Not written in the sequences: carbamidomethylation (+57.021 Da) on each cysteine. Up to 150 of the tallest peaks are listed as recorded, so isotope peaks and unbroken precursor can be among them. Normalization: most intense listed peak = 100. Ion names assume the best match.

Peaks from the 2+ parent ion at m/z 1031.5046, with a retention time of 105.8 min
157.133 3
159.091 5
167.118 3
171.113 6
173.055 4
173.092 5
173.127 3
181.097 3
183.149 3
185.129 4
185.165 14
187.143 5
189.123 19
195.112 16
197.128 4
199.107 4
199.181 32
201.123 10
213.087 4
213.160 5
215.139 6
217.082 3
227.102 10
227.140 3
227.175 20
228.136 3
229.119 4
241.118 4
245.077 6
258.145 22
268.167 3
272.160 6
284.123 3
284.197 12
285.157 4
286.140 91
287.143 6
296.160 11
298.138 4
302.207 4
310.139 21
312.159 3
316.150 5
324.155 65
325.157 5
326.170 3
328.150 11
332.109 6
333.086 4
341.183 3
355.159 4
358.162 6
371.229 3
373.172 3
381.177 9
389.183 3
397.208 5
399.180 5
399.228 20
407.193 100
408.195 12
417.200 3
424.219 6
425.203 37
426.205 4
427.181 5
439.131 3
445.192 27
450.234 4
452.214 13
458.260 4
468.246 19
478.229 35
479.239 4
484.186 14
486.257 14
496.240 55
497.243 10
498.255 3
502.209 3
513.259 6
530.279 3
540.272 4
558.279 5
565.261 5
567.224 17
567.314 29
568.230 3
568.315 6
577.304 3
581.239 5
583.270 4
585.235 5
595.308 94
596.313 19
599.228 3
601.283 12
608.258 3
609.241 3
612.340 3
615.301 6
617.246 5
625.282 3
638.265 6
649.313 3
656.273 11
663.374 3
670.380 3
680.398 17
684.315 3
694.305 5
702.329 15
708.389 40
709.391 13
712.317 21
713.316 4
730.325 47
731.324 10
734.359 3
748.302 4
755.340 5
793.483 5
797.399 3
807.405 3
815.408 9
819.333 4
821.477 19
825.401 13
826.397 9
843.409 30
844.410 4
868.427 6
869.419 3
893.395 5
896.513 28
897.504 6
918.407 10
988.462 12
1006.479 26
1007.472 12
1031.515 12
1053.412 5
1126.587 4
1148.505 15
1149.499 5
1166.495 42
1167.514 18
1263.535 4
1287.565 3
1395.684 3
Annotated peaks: 189.123 y2 +LG, 302.207 y3 +L, 896.513 y9, 173.055 b2 +DG, 286.140 b3 +I, 399.228 b4 +L, 486.257 b5 +S, 601.283 b6 +D, 730.325 b7 +E, 843.409 b8 +I, 1006.479 b9 +Y, 1166.495 b10 +C, 171.113 y2-H2O, 284.197 y3-H2O, 468.246 b5-H2O, 583.270 b6-H2O, 712.317 b7-H2O, 825.401 b8-H2O, 988.462 b9-H2O, 1148.505 b10-H2O, 258.145 a3, 371.229 a4, 458.260 a5, 702.329 a7, 272.160 int(TAV), 298.138 int(LSD-H2O), 310.139 int(PET-H2O), 316.150 int(LSD), 324.155 int(PPE), 328.150 int(PET), 332.109 int(SDE), 358.162 int(DEI), 425.203 int(PPET), 445.192 int(LSDE), 484.186 int(CPPE), 496.240 int(PPETA), 498.255 int(PETAV), 595.308 int(PPETAV), 287.143 b3 isotope, 325.157 int(PPE) isotope, 426.205 int(PPET) isotope, 497.243 int(PPETA) isotope, 596.313 int(PPETAV) isotope, 713.316 b7-H2O isotope, 731.324 b7 isotope, 844.410 b8 isotope, 1149.499 b10-H2O isotope
Possible identities: {"DGILSDEIYCPPETAVLLG": 0.99}
Modifications: only the fixed ones; Elemental formula: C91H144N20O32S; Calculated mass: 2060.9976 Da; Mass error: -1.4 ppm; Matched intensity: 53%; Bond coverage: 11 of 18; Source protein: Ezrin (EZR, F7BPT4); Position in protein: 186-204; Protein's organism: Equus caballus; Observed mass: 2060.995 Da; Order not shown by the fragments: D1-G2, P11-V16, L18-G19

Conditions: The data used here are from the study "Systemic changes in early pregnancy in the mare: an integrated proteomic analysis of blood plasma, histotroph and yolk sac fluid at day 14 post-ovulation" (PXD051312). Sample organism: Equus caballus. Enzyme used for proteolysis: trypsin. The experiment used HCD for fragmentation.